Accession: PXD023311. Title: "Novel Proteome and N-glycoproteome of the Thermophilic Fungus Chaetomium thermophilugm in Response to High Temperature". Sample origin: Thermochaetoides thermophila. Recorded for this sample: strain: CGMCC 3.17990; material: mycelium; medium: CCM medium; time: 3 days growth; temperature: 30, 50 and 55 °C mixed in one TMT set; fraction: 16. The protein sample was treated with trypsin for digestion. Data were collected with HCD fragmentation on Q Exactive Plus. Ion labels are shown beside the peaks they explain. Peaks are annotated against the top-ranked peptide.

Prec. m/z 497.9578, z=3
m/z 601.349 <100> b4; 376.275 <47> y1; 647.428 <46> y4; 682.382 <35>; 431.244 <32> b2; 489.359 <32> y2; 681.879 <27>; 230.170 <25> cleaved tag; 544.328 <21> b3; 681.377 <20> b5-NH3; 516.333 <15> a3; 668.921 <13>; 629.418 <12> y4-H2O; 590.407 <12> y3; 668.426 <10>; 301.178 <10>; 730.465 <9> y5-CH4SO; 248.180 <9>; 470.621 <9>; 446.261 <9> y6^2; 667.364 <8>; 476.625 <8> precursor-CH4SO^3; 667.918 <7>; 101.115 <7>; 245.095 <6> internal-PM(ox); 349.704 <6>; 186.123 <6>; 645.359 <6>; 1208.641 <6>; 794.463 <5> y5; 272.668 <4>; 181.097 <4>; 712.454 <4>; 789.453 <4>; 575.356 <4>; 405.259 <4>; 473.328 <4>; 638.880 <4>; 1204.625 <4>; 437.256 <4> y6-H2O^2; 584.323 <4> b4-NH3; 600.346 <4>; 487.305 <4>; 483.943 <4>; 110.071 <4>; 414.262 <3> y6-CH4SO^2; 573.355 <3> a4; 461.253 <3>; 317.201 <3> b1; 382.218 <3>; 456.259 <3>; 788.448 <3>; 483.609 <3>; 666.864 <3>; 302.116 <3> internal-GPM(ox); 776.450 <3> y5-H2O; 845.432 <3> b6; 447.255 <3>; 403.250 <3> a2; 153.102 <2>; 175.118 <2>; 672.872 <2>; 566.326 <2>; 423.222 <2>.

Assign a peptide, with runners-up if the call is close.
(tmt)-SNLGPM(ox)GTIK(tmt) (0.99)

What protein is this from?
T-complex protein 1 subunit zeta (CTHT_0019120, G0S2Z9, Chaetomium thermophilum), residues 36 to 45.

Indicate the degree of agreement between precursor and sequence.
Error -1.1 ppm vs. calculated m/z 497.9584.

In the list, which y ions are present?
y1, y2, y3, y4, y5 and y6.

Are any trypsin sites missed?
Count: 0.